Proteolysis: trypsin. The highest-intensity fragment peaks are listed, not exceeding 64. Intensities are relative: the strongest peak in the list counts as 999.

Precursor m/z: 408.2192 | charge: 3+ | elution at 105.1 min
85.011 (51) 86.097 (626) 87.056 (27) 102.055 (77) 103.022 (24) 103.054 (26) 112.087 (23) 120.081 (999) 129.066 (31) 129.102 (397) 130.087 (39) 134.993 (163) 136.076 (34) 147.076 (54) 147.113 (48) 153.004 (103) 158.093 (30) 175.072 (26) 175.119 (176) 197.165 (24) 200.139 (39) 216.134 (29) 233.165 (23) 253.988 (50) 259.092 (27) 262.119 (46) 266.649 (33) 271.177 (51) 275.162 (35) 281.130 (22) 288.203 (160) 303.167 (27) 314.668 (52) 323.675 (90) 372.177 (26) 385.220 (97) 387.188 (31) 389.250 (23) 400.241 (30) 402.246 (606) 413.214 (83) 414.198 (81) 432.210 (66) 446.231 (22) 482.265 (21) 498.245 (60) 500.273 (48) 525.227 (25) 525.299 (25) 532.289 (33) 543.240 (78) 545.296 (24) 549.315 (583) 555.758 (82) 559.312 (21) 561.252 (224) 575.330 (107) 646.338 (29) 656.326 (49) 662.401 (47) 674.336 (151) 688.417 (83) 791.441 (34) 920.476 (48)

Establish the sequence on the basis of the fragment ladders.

Precursor neutral mass is 1221.636 Da (m/z 408.2192, charge state 3+).

The y ions, taken from the C-terminus, build up from water plus a proton (19.018):
y1 175.119: +156.101 = R
y2 288.203: +113.084 = L/I
y3 402.246: +114.043 = N
y4 549.315: +147.069 = F
y5 662.401: +113.086 = L/I
y6 791.441: +129.040 = E
y7 920.476: +129.035 = E
MH+ - last y ion: 302.17 = an unread stretch

b series, reading in from the N-terminus, initial value a proton (1.007):
b2 175.072: +174.065 = perhaps S + S
b3 303.167: +128.095 = K
b4 432.210: +129.043 = E
b5 561.252: +129.042 = E
b6 674.336: +113.084 = L/I

These singly charged ions give only part of the sequence: [174.065 Da]KEELFNLR. Each L may be isoleucine.

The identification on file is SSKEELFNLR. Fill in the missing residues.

Gap 174.065 -> SS (174.064)
The peptide's calculated mass is 1221.635 Da.

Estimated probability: 99%
Peak assignments:
175.119: y1
288.203: y2
402.246: y3
549.315: y4
275.162: y4++
662.401: y5
791.441: y6
920.476: y7
175.072: b2
303.167: b3
432.210: b4
561.252: b5
281.130: b5++
674.336: b6
158.093: y1-NH3
271.177: y2-NH3
385.220: y3-NH3
532.289: y4-NH3
266.649: y4-NH3++
414.198: b4-H2O
543.240: b5-H2O
656.326: b6-H2O
147.076: a2
646.338: a6
216.134: int(SK)
259.092: int(EE)
262.119: int(FN)
372.177: int(EEL)
387.188: int(KEE)
500.273: int(KEEL)
86.097: imm L/I
87.056: imm N
102.055: imm E
112.087: imm R-NH3
120.081: imm F